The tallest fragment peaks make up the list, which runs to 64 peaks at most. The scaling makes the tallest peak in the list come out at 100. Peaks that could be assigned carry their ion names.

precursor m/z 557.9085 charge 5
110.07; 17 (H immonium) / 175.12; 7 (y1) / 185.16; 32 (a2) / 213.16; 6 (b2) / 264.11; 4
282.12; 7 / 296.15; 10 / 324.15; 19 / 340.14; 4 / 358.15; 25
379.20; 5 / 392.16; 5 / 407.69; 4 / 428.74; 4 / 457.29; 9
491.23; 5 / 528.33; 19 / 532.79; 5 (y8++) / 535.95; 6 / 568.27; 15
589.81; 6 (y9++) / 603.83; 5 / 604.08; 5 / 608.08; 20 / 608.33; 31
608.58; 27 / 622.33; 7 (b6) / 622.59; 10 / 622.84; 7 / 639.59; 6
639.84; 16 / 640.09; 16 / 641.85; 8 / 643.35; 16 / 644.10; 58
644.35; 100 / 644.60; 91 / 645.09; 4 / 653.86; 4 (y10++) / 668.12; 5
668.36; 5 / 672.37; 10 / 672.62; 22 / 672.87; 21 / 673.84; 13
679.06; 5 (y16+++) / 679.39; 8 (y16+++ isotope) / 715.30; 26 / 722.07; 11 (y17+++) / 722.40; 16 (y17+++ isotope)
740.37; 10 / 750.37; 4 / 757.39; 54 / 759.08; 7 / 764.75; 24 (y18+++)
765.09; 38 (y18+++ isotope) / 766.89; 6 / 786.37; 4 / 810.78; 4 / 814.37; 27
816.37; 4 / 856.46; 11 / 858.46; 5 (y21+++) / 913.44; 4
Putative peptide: VISGHQEALRFLQKNSSKFHFRR (high)
Intensity explained: 19%
Bonds covered: 8 of 22
From protein: Malonyl-CoA-acyl carrier protein transacylase, mitochondrial (MCAT, Q8IVS2)
Taxon: Homo sapiens

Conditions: Sampled organism(s): Homo sapiens. Protein digestion was performed with trypsin. MS/MS fragmentation: HCD.